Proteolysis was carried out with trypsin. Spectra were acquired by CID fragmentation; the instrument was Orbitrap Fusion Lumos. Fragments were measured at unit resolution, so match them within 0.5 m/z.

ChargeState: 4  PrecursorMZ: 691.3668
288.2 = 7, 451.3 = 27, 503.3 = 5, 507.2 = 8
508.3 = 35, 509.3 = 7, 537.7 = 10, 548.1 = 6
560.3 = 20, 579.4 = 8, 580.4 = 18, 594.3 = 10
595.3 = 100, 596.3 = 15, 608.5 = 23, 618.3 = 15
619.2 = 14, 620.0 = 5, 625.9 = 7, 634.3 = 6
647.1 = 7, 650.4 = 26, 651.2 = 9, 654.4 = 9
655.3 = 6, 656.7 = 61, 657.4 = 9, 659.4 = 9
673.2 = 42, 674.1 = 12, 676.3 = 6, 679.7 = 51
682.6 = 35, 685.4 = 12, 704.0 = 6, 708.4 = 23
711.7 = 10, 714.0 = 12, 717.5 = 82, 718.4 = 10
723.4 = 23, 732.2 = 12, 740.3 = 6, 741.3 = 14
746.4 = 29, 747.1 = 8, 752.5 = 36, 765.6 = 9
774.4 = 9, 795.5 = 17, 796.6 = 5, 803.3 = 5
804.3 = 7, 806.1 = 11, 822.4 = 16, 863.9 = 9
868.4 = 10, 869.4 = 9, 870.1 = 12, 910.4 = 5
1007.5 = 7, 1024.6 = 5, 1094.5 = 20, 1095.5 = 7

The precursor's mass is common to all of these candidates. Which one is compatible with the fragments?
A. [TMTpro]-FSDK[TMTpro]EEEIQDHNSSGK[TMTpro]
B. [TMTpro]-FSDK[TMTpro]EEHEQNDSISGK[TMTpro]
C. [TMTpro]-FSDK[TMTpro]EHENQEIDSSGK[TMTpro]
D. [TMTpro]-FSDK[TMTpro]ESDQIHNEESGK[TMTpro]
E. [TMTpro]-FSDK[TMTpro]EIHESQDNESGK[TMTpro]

B, namely [TMTpro]-FSDK[TMTpro]EEHEQNDSISGK[TMTpro].

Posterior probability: 0.99
Peaks accounted for: 451.3 y1 | 508.3 y2 | 595.3 y3 | 708.4 y4 | 795.5 y5 | 910.4 y6 | 1024.6 y7 | 774.4 y11²⁺ | 654.4 b3 | 608.5 b5²⁺ | 673.2 b6²⁺ | 806.1 b8²⁺ | 870.1 b9²⁺ | 656.7 b11³⁺ | 752.5 b14³⁺ | 1007.5 y7-NH3 | 509.3 y2 iso1 | 596.3 y3 iso1 | 796.6 y5 iso1